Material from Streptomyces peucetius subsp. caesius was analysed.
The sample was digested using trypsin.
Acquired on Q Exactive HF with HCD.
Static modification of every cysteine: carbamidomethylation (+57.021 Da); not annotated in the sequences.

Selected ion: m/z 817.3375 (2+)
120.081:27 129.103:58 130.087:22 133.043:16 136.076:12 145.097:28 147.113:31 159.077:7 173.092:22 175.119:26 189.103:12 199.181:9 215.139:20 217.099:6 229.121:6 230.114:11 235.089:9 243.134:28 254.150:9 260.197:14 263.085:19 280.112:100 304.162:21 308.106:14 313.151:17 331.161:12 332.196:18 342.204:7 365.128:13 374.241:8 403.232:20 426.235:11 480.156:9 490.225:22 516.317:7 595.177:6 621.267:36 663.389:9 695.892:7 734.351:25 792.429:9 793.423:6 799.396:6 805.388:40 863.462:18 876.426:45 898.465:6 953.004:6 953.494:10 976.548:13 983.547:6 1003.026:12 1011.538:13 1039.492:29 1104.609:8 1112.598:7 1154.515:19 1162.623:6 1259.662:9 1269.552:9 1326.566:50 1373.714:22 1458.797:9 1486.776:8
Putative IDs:
#1 CFGDDYAAIMGEER [secure]
Chemical formula: C68H100N18O25S2; Monoisotopic mass: 1632.6548 Da; Intensity explained: 46%; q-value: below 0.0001; Measured neutral mass: 1632.660 Da; Stretches of unproven order: C1-F2, G11-E12
Annotation: 120.081 [imm F]; 133.043 [a1]; 136.076 [imm Y]; 175.119 [y1]; 280.112 [a2]; 304.162 [y2]; 308.106 [b2]; 365.128 [b3]; 480.156 [b4]; 490.225 [y4]; 595.177 [b5]; 621.267 [y5]; 734.351 [y6]; 805.388 [y7]; 876.426 [y8]; 1039.492 [y9]; 1154.515 [y10]; 1269.552 [y11]; 1326.566 [y12]
Likely also present: TAGTIVKDEGEGGKQLAEFLAGQK [z=3] - 147.113 [y1]; 173.092 [b2]; 230.114 [b3]; 331.161 [b4]; 332.196 [y3]; 403.232 [y4]; 516.317 [y5]; 792.429 [y7]; 863.462 [y8]; 976.548 [y9]; 1104.609 [y10]